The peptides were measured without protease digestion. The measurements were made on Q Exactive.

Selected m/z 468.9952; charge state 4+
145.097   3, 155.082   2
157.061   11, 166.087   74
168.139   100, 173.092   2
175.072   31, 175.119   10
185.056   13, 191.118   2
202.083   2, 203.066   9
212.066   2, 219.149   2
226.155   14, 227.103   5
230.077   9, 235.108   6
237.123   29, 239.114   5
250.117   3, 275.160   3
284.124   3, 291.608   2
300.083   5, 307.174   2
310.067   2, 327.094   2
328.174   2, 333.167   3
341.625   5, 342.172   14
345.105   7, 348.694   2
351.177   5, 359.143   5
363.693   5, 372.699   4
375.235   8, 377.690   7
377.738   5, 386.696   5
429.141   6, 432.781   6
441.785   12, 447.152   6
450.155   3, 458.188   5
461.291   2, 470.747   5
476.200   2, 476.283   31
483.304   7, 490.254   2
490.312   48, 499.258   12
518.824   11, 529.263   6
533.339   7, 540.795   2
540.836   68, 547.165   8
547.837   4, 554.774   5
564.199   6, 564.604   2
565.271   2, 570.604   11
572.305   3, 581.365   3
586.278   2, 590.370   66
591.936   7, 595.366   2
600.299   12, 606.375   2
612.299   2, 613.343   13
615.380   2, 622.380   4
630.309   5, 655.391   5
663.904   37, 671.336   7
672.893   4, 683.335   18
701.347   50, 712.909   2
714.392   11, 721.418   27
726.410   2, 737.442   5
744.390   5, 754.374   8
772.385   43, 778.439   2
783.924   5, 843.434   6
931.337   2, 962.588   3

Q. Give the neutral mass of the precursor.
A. Neutral mass: 1871.952 Da; formula: (m/z − 1.00728) × 4.

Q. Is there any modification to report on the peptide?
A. No modification to report.

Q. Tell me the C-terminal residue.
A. The residue is proline (P).

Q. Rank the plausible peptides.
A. DSDNDFVTPKPRRTKP
Estimated confidence: confident

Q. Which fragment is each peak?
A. {"175.072": "a2", "185.056": "b2-18", "203.066": "b2", "226.155": "y2-18", "300.083": "b3-18", "345.105": "int DND", "377.738": "y6^2+", "432.781": "y7-18^2+", "441.785": "y7^2+", "483.304": "y4-18", "490.312": "y8^2+", "540.836": "y9^2+", "547.165": "b5", "581.365": "y10-18^2+", "590.370": "y10^2+", "655.391": "y11-17^2+", "663.904": "y11^2+", "712.909": "y12-17^2+", "721.418": "y12^2+", "737.442": "y6-17", "778.439": "y13^2+", "962.588": "y8-17"}

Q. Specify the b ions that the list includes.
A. b2 and b5.

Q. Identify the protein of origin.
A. Condensin complex subunit 1 (Ncapd2, Q8K2Z4, Mus musculus), residues 1322 to 1337.

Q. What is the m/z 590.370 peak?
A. That peak, m/z 590.370, is y10^2+: the last 10 residues (VTPKPRRTKP), charge 2+.